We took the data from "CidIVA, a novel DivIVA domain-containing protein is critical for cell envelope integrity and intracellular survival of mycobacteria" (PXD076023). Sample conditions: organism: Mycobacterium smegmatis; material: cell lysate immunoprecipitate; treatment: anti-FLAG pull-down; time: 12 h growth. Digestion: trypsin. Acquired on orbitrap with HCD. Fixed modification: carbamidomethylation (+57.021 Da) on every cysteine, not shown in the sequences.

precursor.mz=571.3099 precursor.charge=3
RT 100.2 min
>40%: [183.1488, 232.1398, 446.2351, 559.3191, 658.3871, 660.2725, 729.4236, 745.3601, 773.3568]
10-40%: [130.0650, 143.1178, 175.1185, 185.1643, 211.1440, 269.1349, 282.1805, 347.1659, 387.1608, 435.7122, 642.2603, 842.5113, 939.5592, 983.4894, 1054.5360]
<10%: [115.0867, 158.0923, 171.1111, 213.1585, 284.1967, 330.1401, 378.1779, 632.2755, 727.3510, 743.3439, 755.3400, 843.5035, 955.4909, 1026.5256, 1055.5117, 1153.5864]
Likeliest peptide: RDDWSLPLAVLVDGR 99%
Mods: none; Molecular formula: C76H122N22O23; Calculated monoisotopic mass: 1710.9053 Da; Mass error: +1.5 ppm; Backbone bonds with an ion: 11 of 14; Precursor neutral mass: 1710.908 Da
Marked peaks:
143.12 internal-AV-CO
158.09 y_1-NH3
171.11 internal-AV
175.12 y_1
183.15 internal-LP-CO
185.16 internal-VL-CO
211.14 internal-LP
213.16 internal-VL
232.14 y_2
282.18 internal-PLA
284.20 internal-LAV
330.14 y_3-NH3
347.17 y_3
378.18 b_6-H2O^2
387.16 b_3
435.71 b_7^2
446.24 y_4
559.32 y_5
632.28 a_5
642.26 b_5-H2O
658.39 y_6
660.27 b_5
729.42 y_7
745.36 a_6
755.34 b_6-H2O
773.36 b_6
842.51 y_8
939.56 y_9
983.49 b_8
1054.54 b_9